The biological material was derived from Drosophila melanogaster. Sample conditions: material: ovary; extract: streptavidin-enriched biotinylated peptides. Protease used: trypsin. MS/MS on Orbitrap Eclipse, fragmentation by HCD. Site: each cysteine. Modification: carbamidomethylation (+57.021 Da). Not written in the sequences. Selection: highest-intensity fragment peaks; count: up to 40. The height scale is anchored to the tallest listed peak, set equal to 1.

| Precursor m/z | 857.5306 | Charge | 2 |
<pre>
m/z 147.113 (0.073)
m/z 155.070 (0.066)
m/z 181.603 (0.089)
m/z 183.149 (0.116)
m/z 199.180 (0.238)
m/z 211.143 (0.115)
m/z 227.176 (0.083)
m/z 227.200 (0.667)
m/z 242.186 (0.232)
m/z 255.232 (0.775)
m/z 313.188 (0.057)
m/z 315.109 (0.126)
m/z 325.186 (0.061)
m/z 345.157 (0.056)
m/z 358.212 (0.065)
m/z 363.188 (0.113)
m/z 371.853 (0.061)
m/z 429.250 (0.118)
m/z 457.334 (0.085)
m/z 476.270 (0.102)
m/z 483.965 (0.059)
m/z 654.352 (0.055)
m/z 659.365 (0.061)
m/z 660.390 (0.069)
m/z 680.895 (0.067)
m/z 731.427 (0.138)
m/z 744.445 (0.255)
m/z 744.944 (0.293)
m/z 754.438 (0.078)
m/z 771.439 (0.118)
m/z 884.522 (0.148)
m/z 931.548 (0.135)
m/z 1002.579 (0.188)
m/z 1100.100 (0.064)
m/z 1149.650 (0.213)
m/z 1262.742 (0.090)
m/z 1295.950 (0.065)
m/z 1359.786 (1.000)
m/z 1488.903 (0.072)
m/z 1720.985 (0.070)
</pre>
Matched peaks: 147.11 (y1), 363.19 (y3), 476.27 (y4), 660.39 (y6), 731.43 (y7), 931.55 (y9), 1002.58 (y10), 1149.65 (y11), 1262.74 (y12), 1359.79 (y13), 744.45 (y14^2+), 227.18 (b2), 199.18 (a2), 183.15 (int(PL-CO)), 211.14 (int(PL)), 242.19 (int(LK)), 358.21 (int(PLF)), 429.25 (int(PLFA)), 744.94 (y14^2+ 13C)
ID: ILKPLFASIAALITN(deam)K
Est. probability: 0.98
Chemical formula: C82H140N18O21
Theoretical neutral mass: 1713.0440 Da
Precursor mass error: +1.5 ppm
Explained intensity: 56%
Cleavages seen: 11 of 15
Source protein: Importin-9 (Ipo9, Q9VGP4)